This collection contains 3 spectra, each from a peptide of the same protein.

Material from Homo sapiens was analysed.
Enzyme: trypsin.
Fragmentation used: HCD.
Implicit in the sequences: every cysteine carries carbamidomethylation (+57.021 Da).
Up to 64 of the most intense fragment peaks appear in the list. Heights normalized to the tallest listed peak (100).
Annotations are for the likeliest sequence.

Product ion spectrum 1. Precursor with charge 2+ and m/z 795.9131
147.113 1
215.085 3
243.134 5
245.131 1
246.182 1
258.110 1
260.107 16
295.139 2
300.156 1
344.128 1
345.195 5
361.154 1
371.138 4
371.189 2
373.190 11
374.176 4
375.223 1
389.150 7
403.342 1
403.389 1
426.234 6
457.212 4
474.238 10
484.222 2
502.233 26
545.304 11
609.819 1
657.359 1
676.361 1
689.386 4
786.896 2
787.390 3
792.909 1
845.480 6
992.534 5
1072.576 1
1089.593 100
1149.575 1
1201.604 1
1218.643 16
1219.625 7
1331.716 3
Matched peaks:
147.11,y1
246.18,y2
375.22,y3
689.39,y6
845.48,y8
992.53,y9
1089.59,y10
545.30,y10++
1218.64,y11
609.82,y11++
1331.72,y12
260.11,b3
373.19,b4
502.23,b5
1072.58,y10-NH3
1201.60,y11-NH3
657.36,y12-H2O++
484.22,b5-H2O
345.20,a4
474.24,a5
786.90,parent-H2O++
787.39,parent-NH3++
243.13,int. LE
245.13,int. ML
374.18,int. MLE
Putative peptide: GAMLEPFGVNSLEVK
ID confidence: very high

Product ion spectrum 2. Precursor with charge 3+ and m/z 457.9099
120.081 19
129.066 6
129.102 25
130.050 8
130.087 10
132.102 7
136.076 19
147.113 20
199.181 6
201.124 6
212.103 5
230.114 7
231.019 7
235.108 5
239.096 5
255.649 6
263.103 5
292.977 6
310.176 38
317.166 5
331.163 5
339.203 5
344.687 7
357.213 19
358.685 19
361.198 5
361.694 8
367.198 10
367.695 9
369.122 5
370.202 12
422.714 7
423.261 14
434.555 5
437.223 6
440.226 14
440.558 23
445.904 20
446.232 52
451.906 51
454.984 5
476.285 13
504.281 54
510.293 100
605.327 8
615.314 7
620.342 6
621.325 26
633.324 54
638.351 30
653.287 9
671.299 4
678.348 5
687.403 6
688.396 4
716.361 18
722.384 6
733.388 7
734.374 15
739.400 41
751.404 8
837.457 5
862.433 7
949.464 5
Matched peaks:
147.11,y1
310.18,y2
423.26,y3
510.29,y4
255.65,y4++
638.35,y5
739.40,y6
370.20,y6++
357.21,b3
504.28,b4
633.32,b5
317.17,b5++
734.37,b6
862.43,b7
949.46,b8
129.10,y1-H2O
130.09,y1-NH3
620.34,y5-H2O
621.33,y5-NH3
361.20,y6-H2O++
361.69,y6-NH3++
339.20,b3-H2O
615.31,b5-H2O
716.36,b6-H2O
358.69,b6-H2O++
422.71,b7-H2O++
476.29,a4
605.33,a5
451.91,parent-H2O+++
201.12,int. SL
212.10,int. TQ-H2O
230.11,int. TQ
235.11,int. DF-CO
263.10,int. DF
120.08,imm(F)
136.08,imm(Y)
Putative peptide: KLDFETQSLYK
ID confidence: very high

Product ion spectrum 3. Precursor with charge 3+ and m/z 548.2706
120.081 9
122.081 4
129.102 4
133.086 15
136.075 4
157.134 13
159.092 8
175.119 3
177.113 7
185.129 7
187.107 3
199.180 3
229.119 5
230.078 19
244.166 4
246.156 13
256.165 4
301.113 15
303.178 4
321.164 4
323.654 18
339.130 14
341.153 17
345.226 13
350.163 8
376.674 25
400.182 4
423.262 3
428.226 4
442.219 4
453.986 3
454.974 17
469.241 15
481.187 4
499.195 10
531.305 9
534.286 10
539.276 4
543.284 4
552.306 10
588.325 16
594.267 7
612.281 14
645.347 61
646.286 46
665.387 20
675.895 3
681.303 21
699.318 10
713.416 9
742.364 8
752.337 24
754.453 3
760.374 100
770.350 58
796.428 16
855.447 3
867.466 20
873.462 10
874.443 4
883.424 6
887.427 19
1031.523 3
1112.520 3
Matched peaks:
175.12,y1
246.16,y2
345.23,y3
531.31,y4
588.33,y5
645.35,y6
760.37,y7
873.46,y8
1031.52,y10
499.20,b4
612.28,b5
699.32,b6
350.16,b6++
770.35,b7
883.42,b8
442.22,b8++
1112.52,b11
742.36,y7-H2O
855.45,y8-H2O
428.23,y8-H2O++
481.19,b4-H2O
594.27,b5-H2O
681.30,b6-H2O
341.15,b6-H2O++
752.34,b7-H2O
376.67,b7-H2O++
157.13,int. AI-CO
185.13,int. AI
229.12,int. ID
230.08,int. DGG
159.09,imm(W)
Putative peptide: HEMTISAIDGGWVAR
ID confidence: very high

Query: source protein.
Protocadherin Fat 4 (FAT4, Q6V0I7).